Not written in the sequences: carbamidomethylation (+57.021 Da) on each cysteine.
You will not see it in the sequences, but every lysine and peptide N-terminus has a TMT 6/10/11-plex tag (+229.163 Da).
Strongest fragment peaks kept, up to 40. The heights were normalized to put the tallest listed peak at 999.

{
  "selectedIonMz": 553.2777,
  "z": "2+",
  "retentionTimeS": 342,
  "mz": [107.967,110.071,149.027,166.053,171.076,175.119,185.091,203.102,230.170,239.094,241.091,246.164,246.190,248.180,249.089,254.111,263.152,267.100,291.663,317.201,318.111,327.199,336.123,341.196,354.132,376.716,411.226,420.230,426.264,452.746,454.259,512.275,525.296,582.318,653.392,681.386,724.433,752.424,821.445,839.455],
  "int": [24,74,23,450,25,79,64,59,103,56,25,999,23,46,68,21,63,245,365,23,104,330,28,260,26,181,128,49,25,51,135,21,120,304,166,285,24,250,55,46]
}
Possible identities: {"SHAGVASTM[Oxidation]": "99%"}
Theoretical neutral mass: 1104.5436 Da; Intensity explained: 64%; Backbone bonds with an ion: 8 of 8
Annotation: 110.07 = immonium H, 166.05 = y1+, 203.10 = y2-CH4SO+, 230.17 = whole tag, 249.09 = y2-H2O+, 267.10 = y2+, 291.66 = b4++, 317.20 = b1+, 336.12 = y3-H2O+, 341.20 = b5++, 354.13 = y3+, 376.72 = b6++, 411.23 = b7-H2O++, 420.23 = b7++, 426.26 = a2+, 454.26 = b2+, 525.30 = b3+, 582.32 = b4+, 653.39 = a5+, 681.39 = b5+, 724.43 = a6+, 752.42 = b6+, 821.45 = b7-H2O+, 839.46 = b7+

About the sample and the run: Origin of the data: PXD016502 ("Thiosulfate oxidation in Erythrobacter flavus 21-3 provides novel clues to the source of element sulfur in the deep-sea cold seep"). Origin (species): Qipengyuania flava. The sample: strain: 21-3; genome: CP032228; material: cells; genotype: wild type; medium: 2216E marine broth in artificial seawater. Protein digestion was performed with trypsin. Instrument: Q Exactive Plus; fragmentation: HCD.